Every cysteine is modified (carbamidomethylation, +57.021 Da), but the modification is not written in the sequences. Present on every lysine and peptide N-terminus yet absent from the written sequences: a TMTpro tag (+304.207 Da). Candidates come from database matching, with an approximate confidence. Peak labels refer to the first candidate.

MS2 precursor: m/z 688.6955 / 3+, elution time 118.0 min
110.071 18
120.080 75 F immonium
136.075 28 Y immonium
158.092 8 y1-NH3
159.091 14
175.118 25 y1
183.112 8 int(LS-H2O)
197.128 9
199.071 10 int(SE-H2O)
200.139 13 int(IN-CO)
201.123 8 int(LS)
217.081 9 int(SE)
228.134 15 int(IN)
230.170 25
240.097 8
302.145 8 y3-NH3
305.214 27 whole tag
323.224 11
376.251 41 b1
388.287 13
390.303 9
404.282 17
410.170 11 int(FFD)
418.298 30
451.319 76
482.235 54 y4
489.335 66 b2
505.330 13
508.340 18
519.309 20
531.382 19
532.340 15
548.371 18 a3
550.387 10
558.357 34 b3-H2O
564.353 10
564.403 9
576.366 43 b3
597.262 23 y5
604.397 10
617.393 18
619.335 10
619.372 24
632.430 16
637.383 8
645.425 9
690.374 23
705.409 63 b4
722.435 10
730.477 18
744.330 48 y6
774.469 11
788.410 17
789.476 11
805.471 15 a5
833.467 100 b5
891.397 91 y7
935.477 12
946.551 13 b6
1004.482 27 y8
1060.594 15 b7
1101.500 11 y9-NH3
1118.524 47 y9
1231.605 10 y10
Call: ALSEQINIFFDYSGR [99%]
PTMs: only the fixed ones
Elemental formula: C88[13C]7H143N21[15N]2O28
Precursor mass error: -0.1 ppm
From protein: Cytoplasmic dynein 1 intermediate chain 2 (Dync1i2, O88487)
Protein's organism: Mus musculus

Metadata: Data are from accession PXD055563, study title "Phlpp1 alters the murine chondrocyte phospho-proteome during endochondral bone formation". The sample was taken from Mus musculus. Sample details: material: chondrocytes; extract: total protein (unenriched); fraction: 01. Proteolysis: trypsin. Spectra from Orbitrap Fusion Lumos.